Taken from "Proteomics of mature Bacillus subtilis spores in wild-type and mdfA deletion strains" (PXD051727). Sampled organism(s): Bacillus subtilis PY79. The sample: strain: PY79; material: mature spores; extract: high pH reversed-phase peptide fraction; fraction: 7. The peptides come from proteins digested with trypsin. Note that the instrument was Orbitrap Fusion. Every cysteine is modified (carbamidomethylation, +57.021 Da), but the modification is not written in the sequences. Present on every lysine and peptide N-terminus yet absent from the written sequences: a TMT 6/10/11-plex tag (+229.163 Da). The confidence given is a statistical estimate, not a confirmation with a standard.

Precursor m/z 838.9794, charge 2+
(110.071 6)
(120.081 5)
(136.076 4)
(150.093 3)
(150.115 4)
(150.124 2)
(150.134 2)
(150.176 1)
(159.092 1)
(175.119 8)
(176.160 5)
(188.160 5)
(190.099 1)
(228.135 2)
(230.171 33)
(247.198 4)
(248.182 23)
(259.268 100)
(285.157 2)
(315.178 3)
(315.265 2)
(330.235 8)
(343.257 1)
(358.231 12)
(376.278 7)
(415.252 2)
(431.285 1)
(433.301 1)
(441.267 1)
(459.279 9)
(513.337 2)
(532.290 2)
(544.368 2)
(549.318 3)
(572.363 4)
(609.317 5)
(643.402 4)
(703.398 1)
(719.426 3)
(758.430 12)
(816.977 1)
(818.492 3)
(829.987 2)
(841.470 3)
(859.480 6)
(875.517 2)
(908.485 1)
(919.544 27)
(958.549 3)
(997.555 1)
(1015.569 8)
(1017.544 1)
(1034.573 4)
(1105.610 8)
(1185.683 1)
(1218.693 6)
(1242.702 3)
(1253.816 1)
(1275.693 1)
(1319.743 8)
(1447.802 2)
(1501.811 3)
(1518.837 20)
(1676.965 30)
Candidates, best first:
#1 QTIADTVGIGGIFR (near certain, 99%)
Chemical formula: C72[13C]4H126N19[15N]O22
Matched intensity: 50%
Bonds covered: 12 of 13
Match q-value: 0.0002
Protein: Alpha-galactosidase (melA, O34645)
Species: Bacillus subtilis
Measured neutral mass: 1675.944 Da
What each peak is:
120.081	imm. F
175.119	y1+
228.135	int GIG
230.171	tag ion
285.157	int GIGG
330.235	a1+
358.231	b1+
431.285	a2+
441.267	b2-H2O+
459.279	b2+
532.290	y5-NH3+
544.368	a3+
549.318	y5+
572.363	b3+
643.402	b4+
719.426	y7+
758.430	b5+
818.492	y8+
829.987	precursor-H2O++
841.470	b6-H2O+
859.480	b6+
919.544	y9+
958.549	b7+
997.555	b8-H2O+
1015.569	b8+
1017.544	y10-NH3+
1034.573	y10+
1105.610	y11+
1185.683	b10+
1218.693	y12+
1242.702	b11+
1319.743	y13+
1676.965	precursor+